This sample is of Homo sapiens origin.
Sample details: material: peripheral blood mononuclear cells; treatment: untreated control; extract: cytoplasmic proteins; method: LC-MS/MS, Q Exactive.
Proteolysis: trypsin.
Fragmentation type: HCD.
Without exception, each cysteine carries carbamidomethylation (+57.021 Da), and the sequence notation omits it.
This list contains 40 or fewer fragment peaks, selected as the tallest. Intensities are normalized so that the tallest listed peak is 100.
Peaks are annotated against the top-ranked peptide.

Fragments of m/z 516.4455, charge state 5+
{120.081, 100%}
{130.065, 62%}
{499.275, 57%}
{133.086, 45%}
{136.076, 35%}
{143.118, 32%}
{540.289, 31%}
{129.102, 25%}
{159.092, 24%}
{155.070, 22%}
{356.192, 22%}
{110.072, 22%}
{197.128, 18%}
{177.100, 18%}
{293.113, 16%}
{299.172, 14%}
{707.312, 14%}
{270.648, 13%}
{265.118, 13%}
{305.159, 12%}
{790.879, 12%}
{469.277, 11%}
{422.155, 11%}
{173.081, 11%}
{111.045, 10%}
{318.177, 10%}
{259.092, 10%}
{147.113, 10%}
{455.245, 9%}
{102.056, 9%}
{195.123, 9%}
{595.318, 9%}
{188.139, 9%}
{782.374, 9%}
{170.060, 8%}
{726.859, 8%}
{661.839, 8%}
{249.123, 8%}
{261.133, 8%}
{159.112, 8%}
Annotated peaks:
* 120.081 = F immonium
* 136.076 = Y immonium
* 129.102 = y1-H2O+
* 110.072 = H immonium
* 293.113 = b2+
* 265.118 = a2+
* 790.879 = y13++
* 422.155 = b3+
* 318.177 = y3+
* 147.113 = y1+
* 102.056 = E immonium
* 782.374 = y13-NH3++
* 661.839 = y11++
Proposed sequence: YEEVSVSGFEEFHRAVEQHNGK
Posterior probability: 90%
Modifications: none; Theoretical neutral mass: 2577.1884 Da; Mass error: +1.0 ppm; Explained intensity: 36%; Backbone bonds with an ion: 6 of 21; Protein's organism: Homo sapiens